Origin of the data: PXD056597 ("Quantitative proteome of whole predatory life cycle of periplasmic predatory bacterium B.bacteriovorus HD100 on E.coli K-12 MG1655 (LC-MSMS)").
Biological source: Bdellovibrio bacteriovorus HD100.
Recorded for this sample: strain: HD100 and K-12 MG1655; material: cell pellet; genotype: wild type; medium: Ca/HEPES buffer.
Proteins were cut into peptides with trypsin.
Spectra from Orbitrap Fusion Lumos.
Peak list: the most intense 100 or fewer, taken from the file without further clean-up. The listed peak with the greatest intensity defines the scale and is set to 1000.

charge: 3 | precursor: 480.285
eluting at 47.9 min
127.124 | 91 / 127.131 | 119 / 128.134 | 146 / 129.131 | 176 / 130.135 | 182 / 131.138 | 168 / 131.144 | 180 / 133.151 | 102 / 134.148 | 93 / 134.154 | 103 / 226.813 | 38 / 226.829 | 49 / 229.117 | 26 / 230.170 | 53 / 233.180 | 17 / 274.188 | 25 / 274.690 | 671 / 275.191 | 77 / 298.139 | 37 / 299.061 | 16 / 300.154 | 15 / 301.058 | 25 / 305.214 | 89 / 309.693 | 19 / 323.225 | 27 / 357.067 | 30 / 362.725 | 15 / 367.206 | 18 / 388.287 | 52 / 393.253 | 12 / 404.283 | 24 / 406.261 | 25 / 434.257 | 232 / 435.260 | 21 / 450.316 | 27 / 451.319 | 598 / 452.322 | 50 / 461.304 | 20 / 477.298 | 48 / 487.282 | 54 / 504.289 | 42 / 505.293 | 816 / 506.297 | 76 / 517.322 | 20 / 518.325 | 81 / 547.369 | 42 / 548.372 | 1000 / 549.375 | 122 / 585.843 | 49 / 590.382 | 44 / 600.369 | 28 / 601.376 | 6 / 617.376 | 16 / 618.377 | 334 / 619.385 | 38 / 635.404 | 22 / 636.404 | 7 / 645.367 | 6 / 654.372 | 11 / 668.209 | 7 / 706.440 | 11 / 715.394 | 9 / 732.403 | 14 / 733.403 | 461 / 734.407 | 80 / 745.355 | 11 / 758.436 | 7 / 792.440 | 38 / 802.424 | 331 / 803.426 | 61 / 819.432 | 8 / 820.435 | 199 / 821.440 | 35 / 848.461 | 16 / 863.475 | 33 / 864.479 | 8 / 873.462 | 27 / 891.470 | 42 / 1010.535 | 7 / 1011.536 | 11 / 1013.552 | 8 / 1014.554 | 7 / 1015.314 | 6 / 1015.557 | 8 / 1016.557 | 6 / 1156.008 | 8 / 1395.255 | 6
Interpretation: (tmtpro)-EALDSAPK(tmtpro), 99%
PTMs: a TMTpro tag on the N-terminus and a TMTpro tag on K8
Formula: C51[13C]14H109N11[15N]4O20
Calculated mass: 1437.8324 Da
Cleavages seen: 7 of 7
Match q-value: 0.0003
Fragment annotation:
548.372: y2
505.293: b2
274.690: y2^2
451.319: y1
733.403: b4
618.377: b3
802.424: b5-H2O
434.257: b1
820.435: b5
130.135: reporter ion
131.144: reporter ion
129.131: reporter ion
131.138: reporter ion
128.134: reporter ion
549.375: y2 M+1
127.131: reporter ion
134.154: reporter ion
133.151: reporter ion
134.148: reporter ion
127.124: reporter ion
305.214: intact tag
734.407: b4 M+1
275.191: y2^2 M+1
506.297: b2 M+1
803.426: b5-H2O M+1
487.282: b2-H2O
452.322: y1 M+1
477.298: a2
590.382: a3
891.470: b6
792.440: a5
619.385: b3 M+1
821.440: b5 M+1
863.475: a6
600.369: b3-H2O
873.462: b6-H2O
229.117: int LD
406.261: a1
435.260: b1 M+1
300.154: int ALD
706.440: y4
715.394: b4-H2O
864.479: a6 M+1
601.376: b3-H2O M+1